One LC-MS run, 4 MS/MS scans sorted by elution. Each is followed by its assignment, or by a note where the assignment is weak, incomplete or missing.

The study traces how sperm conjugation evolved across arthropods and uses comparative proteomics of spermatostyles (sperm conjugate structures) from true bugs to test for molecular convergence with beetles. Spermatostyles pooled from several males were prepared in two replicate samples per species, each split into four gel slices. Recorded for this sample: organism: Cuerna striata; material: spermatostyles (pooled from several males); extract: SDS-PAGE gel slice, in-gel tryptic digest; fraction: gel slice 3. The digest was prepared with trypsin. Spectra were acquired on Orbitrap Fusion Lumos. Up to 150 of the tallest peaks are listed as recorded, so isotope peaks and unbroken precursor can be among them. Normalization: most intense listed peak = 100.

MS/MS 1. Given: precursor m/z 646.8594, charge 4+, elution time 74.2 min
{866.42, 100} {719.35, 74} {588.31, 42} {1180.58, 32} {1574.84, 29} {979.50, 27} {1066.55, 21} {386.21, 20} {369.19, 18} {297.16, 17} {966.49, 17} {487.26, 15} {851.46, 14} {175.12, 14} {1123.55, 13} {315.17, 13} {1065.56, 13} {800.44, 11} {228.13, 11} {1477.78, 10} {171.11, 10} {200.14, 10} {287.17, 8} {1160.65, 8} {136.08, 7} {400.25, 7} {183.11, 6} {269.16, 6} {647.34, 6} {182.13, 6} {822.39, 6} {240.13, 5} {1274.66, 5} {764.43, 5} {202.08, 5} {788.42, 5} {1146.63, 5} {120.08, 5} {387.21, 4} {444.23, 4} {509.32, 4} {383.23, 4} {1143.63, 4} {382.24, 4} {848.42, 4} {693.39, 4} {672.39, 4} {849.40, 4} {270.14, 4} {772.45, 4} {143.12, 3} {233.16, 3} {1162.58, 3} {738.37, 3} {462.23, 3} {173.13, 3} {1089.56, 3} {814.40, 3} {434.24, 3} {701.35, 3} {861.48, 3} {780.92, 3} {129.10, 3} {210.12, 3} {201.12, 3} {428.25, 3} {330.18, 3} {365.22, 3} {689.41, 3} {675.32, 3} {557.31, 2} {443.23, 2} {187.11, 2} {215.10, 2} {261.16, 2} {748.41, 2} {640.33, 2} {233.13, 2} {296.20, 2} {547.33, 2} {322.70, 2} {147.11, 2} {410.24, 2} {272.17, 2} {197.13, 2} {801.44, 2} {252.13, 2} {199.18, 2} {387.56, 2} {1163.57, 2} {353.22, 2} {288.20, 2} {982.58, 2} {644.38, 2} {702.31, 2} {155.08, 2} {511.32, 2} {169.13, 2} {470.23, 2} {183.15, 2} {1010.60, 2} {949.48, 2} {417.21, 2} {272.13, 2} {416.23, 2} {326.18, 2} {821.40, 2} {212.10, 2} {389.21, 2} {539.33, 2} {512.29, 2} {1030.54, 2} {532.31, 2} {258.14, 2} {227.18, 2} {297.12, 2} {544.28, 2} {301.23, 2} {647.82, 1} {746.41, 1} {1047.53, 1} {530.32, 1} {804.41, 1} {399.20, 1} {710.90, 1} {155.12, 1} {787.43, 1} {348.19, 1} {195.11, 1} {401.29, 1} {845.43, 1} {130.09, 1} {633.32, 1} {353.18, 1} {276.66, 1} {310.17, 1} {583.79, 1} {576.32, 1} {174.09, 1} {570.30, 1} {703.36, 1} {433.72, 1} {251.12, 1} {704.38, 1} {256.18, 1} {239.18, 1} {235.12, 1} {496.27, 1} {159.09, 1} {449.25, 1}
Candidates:
1) VRPVGYQPLPGPYPPAEARPPVAR - probable
Calculated mass: 2583.4074 Da; Share of listed intensity explained: 14%; Backbone bonds with an ion: 13 of 23; Order not fixed by the main ion series: V1-R2, V4-G5, P12-Y13, P15-R19, P20-A23
Explained peaks:
120.08 b2-NH3++
136.08 imm Y
175.12 y1+
256.18 b2+
353.22 b3+
387.56 y11+++
449.25 b8++
509.32 b5+
532.31 y10++
539.33 y5+
672.39 b6+
710.90 y13++
772.45 a7+
800.44 b7+
801.44 b7+ 13C
1143.63 y11-NH3+
1146.63 b11-H2O+
1160.65 y11+
1477.78 y14+
1574.84 y15+

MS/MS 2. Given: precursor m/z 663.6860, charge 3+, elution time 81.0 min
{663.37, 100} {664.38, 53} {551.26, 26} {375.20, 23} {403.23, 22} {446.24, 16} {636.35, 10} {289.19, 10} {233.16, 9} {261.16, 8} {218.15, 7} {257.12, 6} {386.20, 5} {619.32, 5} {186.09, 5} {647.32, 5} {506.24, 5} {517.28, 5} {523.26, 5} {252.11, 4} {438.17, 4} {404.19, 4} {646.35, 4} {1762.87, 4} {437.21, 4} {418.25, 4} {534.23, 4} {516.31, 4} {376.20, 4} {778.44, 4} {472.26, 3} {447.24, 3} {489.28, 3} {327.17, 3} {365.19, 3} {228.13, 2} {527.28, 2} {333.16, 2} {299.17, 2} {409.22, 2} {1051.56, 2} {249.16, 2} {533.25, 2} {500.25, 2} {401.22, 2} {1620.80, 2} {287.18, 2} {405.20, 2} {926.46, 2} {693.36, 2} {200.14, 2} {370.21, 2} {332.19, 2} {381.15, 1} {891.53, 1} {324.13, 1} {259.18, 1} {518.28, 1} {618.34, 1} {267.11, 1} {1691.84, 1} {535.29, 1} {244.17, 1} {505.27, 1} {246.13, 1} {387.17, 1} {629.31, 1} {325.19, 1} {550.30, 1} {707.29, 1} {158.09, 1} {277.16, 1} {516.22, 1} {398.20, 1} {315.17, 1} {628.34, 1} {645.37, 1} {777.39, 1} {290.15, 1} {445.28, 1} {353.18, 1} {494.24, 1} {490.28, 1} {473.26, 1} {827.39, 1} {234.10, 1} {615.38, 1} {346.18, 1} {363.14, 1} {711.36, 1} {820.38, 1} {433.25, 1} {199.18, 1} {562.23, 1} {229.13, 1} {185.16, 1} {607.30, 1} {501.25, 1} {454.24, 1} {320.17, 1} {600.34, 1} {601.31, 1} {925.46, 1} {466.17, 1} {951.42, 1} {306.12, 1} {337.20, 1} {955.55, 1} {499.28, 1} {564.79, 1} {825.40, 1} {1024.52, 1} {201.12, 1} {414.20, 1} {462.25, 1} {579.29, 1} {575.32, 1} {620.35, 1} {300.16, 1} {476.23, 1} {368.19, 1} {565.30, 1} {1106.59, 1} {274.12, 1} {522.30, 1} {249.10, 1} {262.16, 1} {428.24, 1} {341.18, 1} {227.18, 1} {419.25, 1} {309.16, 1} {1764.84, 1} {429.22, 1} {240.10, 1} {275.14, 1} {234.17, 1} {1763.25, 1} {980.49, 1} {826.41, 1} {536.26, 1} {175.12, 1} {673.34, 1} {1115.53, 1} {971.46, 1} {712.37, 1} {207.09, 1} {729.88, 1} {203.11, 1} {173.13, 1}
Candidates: no confident match

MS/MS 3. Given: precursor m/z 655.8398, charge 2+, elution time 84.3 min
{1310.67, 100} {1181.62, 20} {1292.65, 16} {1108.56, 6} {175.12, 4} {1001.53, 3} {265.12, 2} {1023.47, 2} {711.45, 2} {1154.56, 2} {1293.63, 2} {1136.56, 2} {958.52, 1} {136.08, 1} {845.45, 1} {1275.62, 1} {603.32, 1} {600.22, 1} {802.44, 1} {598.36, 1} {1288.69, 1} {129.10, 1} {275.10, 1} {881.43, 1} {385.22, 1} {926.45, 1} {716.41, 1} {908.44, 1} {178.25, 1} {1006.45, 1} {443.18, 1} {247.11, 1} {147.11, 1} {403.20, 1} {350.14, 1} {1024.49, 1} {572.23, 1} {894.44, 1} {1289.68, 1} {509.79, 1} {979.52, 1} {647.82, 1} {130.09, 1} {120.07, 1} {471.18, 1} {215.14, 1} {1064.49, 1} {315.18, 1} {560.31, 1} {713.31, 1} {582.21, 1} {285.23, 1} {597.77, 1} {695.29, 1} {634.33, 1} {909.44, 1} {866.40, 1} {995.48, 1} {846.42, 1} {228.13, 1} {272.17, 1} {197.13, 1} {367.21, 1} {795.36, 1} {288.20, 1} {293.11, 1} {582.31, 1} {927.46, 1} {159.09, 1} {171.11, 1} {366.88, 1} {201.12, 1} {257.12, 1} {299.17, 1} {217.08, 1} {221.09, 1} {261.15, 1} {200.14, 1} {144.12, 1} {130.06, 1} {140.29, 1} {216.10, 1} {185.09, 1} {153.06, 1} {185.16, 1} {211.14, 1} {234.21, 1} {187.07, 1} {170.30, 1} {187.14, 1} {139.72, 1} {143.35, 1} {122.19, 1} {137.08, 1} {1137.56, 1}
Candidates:
1) EYGVELPVNLR, carrying a sodium ion in place of a proton (+21.982 Da) at an undetermined site - uncertain
Explained peaks:
136.08 imm Y
137.08 imm Y 13C
175.12 y1+
265.12 a2+
275.10 b2-H2O+
288.20 y2+
293.11 b2+
350.14 b3+
385.22 y3-NH3+
471.18 int YGVE(+21.98)
509.79 y9++
572.23 a5+
582.21 b5-H2O+
582.31 y10-H2O++
598.36 y5+
600.22 b5+
695.29 b6-H2O+
711.45 y6+
713.31 b6+
845.45 y7-NH3+
995.48 a9+
1001.53 y9-NH3+
1006.45 b9-NH3+
1023.47 b9+
1108.56 a10+
1136.56 b10+
1137.56 b10+ 13C
1181.62 y10+
1310.67 parent+

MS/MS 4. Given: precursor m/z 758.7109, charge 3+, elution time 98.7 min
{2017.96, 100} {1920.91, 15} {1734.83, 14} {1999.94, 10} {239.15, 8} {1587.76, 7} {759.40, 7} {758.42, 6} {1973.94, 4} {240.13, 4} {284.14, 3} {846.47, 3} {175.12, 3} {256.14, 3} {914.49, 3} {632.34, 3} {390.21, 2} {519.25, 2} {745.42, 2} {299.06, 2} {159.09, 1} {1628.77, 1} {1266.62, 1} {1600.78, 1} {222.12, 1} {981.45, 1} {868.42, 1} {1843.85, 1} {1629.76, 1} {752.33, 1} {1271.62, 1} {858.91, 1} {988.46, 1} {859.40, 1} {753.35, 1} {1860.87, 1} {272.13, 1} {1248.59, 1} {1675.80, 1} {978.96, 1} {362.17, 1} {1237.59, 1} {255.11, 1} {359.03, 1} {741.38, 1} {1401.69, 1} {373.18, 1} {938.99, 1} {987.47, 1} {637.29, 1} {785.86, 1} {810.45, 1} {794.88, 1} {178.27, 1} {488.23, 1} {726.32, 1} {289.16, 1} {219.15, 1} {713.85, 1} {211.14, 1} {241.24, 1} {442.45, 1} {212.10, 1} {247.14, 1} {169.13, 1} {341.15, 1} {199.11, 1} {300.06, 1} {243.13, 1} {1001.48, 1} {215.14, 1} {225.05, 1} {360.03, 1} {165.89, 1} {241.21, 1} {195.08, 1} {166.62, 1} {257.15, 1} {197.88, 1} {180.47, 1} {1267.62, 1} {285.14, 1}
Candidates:
1) QKPWFGIEQEYTLLETNR plus a sodium ion in place of a proton (+21.982 Da), site not determined - probable
Protein match: Glutamine synthetase (g.12758, A0A1B6FKB6)
Explained peaks:
159.09 imm W
175.12 y1+
215.14 int TL
239.15 b2-H2O+
240.13 b2-NH3+
243.13 int LE
256.14 int PW-CO
272.13 y2-NH3+
284.14 int PW
285.14 int PW 13C
289.16 y2+
373.18 y3-NH3+
390.21 y3+
488.23 int PWFG
519.25 y4+
632.34 y5+
745.42 y6+
752.33 int PWFGIE(+21.98)
846.47 y7+
858.91 y14-H2O++
859.40 y14-NH3++
1587.76 y13+
1734.83 y14+
1920.91 y15+
1999.94 y16-H2O+
2017.96 y16+